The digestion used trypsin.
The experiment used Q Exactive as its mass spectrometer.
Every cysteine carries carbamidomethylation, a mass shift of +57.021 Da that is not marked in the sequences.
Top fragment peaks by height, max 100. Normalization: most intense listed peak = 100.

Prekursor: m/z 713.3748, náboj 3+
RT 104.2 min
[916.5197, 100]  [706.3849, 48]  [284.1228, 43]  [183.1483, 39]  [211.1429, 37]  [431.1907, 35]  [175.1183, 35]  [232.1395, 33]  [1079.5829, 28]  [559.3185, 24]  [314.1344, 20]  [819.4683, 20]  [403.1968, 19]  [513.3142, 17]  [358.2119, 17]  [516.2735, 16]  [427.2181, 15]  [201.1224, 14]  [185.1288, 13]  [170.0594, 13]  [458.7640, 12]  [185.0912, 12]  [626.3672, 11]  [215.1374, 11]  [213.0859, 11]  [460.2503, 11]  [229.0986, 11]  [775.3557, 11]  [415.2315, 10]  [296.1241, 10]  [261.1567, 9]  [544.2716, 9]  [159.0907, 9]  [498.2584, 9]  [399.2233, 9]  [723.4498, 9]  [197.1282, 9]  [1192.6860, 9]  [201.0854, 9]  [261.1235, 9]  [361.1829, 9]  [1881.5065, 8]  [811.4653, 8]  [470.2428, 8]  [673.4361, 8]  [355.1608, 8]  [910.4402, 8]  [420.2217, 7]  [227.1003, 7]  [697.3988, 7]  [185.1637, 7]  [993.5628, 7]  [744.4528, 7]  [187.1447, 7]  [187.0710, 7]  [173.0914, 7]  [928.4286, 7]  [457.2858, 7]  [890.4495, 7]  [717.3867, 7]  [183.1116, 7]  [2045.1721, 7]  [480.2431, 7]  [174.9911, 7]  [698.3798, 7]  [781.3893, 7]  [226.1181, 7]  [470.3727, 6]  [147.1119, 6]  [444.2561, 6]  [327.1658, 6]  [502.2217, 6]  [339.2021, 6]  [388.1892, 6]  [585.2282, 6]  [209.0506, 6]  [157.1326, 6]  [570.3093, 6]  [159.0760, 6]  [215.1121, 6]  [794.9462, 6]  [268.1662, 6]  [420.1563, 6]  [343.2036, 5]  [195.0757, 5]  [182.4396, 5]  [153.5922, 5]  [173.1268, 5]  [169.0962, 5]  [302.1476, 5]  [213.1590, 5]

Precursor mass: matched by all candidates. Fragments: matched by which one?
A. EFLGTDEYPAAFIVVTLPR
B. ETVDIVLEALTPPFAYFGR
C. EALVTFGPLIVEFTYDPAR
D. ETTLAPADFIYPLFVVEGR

D: ETTLAPADFIYPLFVVEGR. The counts of b and y ions that match are 1 for A, 2 for B, 3 for C and 10 for D.

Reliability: 99%
Fragment ions: y1 175.1183, b2-H2O 213.0859, y2-NH3 215.1121, y2 232.1395, internal-PAD 284.1228, b3-H2O 314.1344, internal-APAD 355.1608, internal-PLF 358.2119, y3 361.1829, b4-H2O 427.2181, internal-PADF 431.1907, y8++ 458.7640, y4 460.2503, b5-H2O 498.2584, internal-PADFI 544.2716, y5 559.3185, y6 706.3849, y7 819.4683, y8 916.5197, b9-H2O 928.4286, y9 1079.5829